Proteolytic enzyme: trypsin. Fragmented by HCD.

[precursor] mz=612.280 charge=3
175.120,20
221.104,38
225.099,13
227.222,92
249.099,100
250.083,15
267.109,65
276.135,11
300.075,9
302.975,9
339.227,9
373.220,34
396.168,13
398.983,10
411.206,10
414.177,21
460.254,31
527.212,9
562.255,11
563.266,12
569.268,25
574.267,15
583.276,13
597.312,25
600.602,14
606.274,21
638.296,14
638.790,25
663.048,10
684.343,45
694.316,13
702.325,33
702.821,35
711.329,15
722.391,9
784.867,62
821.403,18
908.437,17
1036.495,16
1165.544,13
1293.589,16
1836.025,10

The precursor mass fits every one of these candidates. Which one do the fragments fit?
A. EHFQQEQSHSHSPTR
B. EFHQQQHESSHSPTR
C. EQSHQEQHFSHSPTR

Choose A, EHFQQEQSHSHSPTR. For the b and y ions, the match counts are 16 for A, 10 for B and 5 for C.

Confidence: 0.99
Fragment matches:
y1 175.120
internal-SH 225.099
b2-H2O 249.099
b2 267.109
internal-FQ 276.135
y3 373.220
b3-H2O 396.168
y7++ 411.206
b3 414.177
y4 460.254
y14+++ 569.268
y10-H2O++ 574.267
y10++ 583.276
y5 597.312
p-H2O+++ 606.274
y11-H2O++ 638.296
y11-NH3++ 638.790
y6 684.343
y12-H2O++ 702.325
y12-NH3++ 702.821
y12++ 711.329
y13++ 784.867
y7 821.403
y8 908.437
y9 1036.495
y10 1165.544
y11 1293.589